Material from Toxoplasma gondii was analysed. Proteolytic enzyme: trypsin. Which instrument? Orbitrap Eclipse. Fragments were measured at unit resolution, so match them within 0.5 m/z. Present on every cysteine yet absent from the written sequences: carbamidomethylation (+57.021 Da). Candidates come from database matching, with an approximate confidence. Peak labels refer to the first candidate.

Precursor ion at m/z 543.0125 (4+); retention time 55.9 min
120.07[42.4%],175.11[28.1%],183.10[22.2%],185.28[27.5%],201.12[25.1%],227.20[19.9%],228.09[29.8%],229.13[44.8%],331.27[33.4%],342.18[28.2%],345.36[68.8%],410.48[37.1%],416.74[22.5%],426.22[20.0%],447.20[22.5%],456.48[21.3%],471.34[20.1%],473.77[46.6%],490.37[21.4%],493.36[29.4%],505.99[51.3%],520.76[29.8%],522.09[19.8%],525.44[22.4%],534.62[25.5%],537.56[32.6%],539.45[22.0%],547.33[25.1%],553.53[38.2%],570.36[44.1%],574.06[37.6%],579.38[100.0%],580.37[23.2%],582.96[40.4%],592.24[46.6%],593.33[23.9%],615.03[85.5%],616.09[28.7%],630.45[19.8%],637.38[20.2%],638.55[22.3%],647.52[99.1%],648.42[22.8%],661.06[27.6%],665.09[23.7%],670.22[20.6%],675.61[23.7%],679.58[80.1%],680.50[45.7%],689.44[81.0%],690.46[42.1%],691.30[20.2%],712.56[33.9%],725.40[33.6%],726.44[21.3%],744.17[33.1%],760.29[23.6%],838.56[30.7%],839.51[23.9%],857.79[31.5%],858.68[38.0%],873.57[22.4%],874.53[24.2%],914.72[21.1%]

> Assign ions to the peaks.
175.11 (y1); 331.27 (y2); 689.44 (y5); 345.36 (y5^2); 505.99 (y8^2); 579.38 (y9^2); 615.03 (y10^2); 410.48 (y10^3); 679.58 (y11^2); 744.17 (y12^2); 857.79 (y14^2); 914.72 (y15^2); 228.09 (b2); 342.18 (b3); 570.36 (b5); 120.07 (imm(F)); 690.46 (y5 13C)

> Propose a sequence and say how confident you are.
{"LNNIDLEEAFSM[+15.9949]SDKDRR": "near certain"}

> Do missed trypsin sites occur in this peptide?
The number of missed sites is 2: after K15 and R17.